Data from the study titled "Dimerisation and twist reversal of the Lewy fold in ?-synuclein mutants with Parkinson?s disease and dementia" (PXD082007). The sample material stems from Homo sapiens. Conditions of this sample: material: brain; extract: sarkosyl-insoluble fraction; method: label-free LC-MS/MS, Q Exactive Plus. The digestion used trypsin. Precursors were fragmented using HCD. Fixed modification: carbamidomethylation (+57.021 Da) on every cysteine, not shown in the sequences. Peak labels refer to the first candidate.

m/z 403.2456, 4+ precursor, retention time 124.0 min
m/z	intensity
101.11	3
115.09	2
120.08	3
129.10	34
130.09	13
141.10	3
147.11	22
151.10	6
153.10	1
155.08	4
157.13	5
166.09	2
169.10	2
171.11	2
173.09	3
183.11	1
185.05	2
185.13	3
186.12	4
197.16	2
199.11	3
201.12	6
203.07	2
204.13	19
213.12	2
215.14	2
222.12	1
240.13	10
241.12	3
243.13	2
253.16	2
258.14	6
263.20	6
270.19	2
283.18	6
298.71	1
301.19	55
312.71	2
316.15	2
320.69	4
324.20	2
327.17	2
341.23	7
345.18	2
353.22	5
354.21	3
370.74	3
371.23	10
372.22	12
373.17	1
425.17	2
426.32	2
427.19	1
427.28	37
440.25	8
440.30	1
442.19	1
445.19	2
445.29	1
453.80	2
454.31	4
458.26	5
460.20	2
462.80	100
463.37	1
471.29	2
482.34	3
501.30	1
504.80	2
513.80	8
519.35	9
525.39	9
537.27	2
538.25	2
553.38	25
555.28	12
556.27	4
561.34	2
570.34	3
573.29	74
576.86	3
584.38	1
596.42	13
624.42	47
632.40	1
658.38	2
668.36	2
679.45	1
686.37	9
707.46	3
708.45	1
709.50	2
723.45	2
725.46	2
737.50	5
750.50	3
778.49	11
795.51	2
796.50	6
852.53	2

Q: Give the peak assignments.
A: 147.11 [y1 +K], 204.13 [y2 +G], 301.19 [y3 +P], 151.10 [y3++], 372.22 [y4 +A], 471.29 [y5 +V], 584.38 [y6 +I], 370.74 [y7++ +R], 427.28 [y8++ +L], 462.80 [y9++ +A], 519.35 [y10++ +I], 576.86 [y11++ +D], 258.14 [b2 +KE], 371.23 [b3 +L], 458.26 [b4 +S], 573.29 [b5 +D], 686.37 [b6 +I], 513.80 [b9++ +ALR], 570.34 [b10++ +I], 129.10 [y1-H2O], 130.09 [y1-NH3], 186.12 [y2-H2O], 283.18 [y3-H2O], 354.21 [y4-H2O], 723.45 [y7-NH3], 240.13 [b2-H2O], 241.12 [b2-NH3], 353.22 [b3-H2O], 440.25 [b4-H2O], 555.28 [b5-H2O], 668.36 [b6-H2O], 504.80 [b9-H2O++], 561.34 [b10-H2O++], 101.11 [a1], 658.38 [a6], 141.10 [internal AP-CO], 155.08 [internal PG], 157.13 [internal IA-CO], 169.10 [internal AP], 171.11 [internal VA], 183.11 [internal LS-H2O], 185.05 [internal SD-H2O], 185.13 [internal IA], 201.12 [internal LS], 203.07 [internal SD], 215.14 [internal EL-CO], 243.13 [internal EL], 270.19 [internal LR], 316.15 [internal LSD], 341.23 [internal ALR], 445.19 [internal ELSD], 482.34 [internal LRIV]

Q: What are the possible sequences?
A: KELSDIALRIVAPGK
Estimated confidence: near certain

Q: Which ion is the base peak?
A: The ion at m/z 462.80 is y9++, corresponding to the last 9 residues (ALRIVAPGK), charge 2+.

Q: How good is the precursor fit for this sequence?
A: The calculated m/z comes out at 403.2463, for an error of -1.9 ppm.

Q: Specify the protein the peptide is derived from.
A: Fructose-bisphosphate aldolase C (ALDOC, P09972), residues 14 to 28.

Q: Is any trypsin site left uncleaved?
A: The missed-cleavage count is 2, with no cut after K1 and R9.